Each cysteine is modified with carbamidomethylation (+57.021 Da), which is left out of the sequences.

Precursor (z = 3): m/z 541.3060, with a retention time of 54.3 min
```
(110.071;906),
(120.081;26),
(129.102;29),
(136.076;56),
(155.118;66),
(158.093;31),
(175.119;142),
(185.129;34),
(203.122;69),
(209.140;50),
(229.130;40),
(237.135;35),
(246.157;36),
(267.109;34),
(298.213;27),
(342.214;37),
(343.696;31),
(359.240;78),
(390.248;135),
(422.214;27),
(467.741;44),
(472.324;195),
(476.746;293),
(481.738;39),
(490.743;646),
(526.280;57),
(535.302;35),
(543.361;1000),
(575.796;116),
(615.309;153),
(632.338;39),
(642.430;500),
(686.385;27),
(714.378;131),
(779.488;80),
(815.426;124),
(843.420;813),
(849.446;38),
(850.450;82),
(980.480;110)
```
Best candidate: LSREEVEHVALLAR
Conf.: 99%
Formula: C70H120N22O22
Monoisotopic mass: 1620.8948 Da
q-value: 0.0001
Protein: Aspartyl/glutamyl-tRNA(Asn/Gln) amidotransferase subunit C (gatC, A0A857DL59)
Position in protein: 3-16
Annotation:
y1: 175.119
y2: 246.157
y3: 359.240
y4: 472.324
y5: 543.361
y6: 642.430
y7: 779.488
y7^2+: 390.248
b5: 615.309
b6: 714.378
b7: 843.420
b7^2+: 422.214
b8: 980.480
b8^2+: 490.743
b10^2+: 575.796
b11^2+: 632.338
y1-NH3: 158.093
y2-NH3: 229.130
y3-NH3: 342.214
b8-H2O^2+: 481.738
a6: 686.385
a7: 815.426
prec-H2O^3+: 535.302
internal AL: 185.129
internal HV-CO: 209.140
internal HV: 237.135
internal EH: 267.109
internal ALL: 298.213
imm(H): 110.071

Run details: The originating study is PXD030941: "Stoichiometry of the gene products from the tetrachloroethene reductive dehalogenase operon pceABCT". Sample from Dehalobacter restrictus. The peptides come from proteins digested with trypsin. Tandem mass spectra were obtained on Orbitrap Exploris 480 by means of HCD fragmentation.